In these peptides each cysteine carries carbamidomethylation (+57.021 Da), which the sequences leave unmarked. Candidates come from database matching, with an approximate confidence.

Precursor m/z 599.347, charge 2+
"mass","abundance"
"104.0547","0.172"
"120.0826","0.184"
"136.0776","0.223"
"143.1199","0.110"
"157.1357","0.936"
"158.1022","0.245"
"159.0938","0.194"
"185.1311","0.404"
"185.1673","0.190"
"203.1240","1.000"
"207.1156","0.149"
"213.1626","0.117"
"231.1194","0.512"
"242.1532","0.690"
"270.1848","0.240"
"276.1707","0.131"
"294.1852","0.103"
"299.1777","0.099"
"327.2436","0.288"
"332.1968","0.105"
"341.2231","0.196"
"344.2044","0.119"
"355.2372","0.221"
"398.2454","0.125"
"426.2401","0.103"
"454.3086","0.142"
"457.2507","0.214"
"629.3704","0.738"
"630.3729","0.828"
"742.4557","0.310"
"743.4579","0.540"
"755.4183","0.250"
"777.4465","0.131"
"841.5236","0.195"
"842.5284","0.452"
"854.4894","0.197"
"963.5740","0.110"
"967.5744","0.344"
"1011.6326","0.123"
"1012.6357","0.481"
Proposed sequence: YANTFLLSLR [uncertain]
Labelled peaks:
- y8, 963.5740
- a2, 207.1156
- Imm-F, 120.0826
- Imm-Y, 136.0776

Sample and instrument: Experimental condition: material: bacterial cells; medium: meat simulation medium; time: exponential growth phase. The digest was prepared with trypsin. Instrument: Q Exactive HF-X, HCD.